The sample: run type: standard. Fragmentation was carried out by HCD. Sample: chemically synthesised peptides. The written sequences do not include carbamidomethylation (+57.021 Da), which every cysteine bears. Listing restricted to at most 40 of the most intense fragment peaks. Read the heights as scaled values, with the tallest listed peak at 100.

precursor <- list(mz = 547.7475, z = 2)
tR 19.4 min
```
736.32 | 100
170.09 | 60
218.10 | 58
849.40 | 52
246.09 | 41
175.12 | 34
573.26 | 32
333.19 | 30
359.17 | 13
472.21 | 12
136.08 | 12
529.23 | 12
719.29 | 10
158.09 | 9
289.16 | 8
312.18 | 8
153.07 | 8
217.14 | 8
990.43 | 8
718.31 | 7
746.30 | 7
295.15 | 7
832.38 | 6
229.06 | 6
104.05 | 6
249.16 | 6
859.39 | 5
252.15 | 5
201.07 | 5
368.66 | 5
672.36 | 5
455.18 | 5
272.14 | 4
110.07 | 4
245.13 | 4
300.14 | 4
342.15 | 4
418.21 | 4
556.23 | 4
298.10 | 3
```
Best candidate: NMIYTCHR
Est. probability: 99%
Alternatives: none close
Molecular formula: C45H71N15O13S2
Error: +0.7 ppm
Share of listed intensity explained: 71%
Cleavages seen: 6 of 7
Residues the ladder does not order: N1-M2
Explained peaks:
```
736.32 | 100 y5
170.09 | 60 none
218.10 | 58 a2
849.40 | 52 y6
246.09 | 41 b2
175.12 | 34 y1
573.26 | 32 y4
333.19 | 30 none
359.17 | 13 b3
472.21 | 12 y3
136.08 | 12 immonium Y
529.23 | 12 none
719.29 | 10 y5-NH3
158.09 | 9 y1-NH3
289.16 | 8 none
312.18 | 8 y2
153.07 | 8 none
217.14 | 8 none
990.43 | 8 none
718.31 | 7 y5-H2O
746.30 | 7 none
295.15 | 7 y2-NH3
832.38 | 6 y6-NH3
229.06 | 6 b2-NH3
104.05 | 6 immonium M
249.16 | 6 none
859.39 | 5 none
252.15 | 5 none
201.07 | 5 none
368.66 | 5 y5++
672.36 | 5 none
455.18 | 5 y3-NH3
272.14 | 4 none
110.07 | 4 immonium H
245.13 | 4 none
300.14 | 4 none
342.15 | 4 b3-NH3
418.21 | 4 none
556.23 | 4 y4-NH3
298.10 | 3 int. CH
```